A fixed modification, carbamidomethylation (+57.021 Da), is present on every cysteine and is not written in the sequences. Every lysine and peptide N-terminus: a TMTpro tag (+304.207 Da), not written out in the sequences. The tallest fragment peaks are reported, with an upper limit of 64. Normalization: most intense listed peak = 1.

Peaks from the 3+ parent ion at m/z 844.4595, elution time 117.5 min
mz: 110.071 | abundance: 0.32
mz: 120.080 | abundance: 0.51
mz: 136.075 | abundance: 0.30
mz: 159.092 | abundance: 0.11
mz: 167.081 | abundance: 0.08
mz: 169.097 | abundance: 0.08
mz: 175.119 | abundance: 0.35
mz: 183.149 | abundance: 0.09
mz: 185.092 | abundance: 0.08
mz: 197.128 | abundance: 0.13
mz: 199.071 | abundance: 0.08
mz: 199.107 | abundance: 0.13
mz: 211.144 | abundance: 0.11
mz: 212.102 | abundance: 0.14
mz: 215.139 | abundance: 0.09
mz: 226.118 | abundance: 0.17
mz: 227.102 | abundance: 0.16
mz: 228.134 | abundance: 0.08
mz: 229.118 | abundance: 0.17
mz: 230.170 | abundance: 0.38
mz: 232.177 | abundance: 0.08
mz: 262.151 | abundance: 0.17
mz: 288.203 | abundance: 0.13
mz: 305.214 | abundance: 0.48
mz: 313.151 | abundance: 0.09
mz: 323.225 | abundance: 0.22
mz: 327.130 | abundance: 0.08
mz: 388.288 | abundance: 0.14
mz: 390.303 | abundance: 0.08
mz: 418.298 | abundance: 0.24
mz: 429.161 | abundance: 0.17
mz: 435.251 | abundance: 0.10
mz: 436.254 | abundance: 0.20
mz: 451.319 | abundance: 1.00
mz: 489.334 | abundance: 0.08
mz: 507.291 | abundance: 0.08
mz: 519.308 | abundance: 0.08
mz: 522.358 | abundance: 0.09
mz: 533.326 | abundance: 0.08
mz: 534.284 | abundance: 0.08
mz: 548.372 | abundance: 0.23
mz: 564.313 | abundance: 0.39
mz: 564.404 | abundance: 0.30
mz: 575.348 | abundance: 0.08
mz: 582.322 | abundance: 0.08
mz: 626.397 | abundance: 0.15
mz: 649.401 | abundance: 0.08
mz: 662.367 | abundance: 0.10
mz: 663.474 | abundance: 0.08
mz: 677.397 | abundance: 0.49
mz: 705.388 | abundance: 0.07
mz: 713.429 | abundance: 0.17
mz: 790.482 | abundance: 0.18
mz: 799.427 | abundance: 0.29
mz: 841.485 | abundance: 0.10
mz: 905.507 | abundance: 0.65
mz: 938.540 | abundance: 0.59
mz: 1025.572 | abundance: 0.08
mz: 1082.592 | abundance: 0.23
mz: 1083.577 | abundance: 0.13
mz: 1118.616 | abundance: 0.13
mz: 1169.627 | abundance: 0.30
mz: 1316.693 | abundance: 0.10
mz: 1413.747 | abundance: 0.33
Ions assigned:
120.080 → immonium F
167.081 → int SP-H2O
175.119 → y1
185.092 → int SP
212.102 → int NP
226.118 → int PQ
229.118 → int LD
288.203 → y2
305.214 → tag ion
313.151 → int SPQ
436.254 → b1
507.291 → b2
564.313 → b3
626.397 → y5
649.401 → a4
677.397 → b4
713.429 → y6
790.482 → b5
841.485 → y7
905.507 → b6
938.540 → y8
1025.572 → y9
1082.592 → y10
1118.616 → b8
1169.627 → y11
1316.693 → y12
1413.747 → y13
Sequence: MAGILDVNPFSGSPQSPQLIR, high
Elemental formula: C106[13C]7H184N28[15N]2O33S; Theoretical neutral mass: 2530.3538 Da; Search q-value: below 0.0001; From protein: Nucleoporin NDC1 (Ndc1, Q8VCB1); Protein positions: 458-478; Organism: Mus musculus; Observed mass: 2530.357 Da

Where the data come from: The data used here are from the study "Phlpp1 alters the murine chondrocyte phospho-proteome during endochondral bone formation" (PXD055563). The biological source of the sample is Mus musculus. Conditions of this sample: material: chondrocytes; extract: total protein (unenriched); fraction: 05. Proteolysis: trypsin. Measurements were performed with Orbitrap Fusion Lumos as the instrument.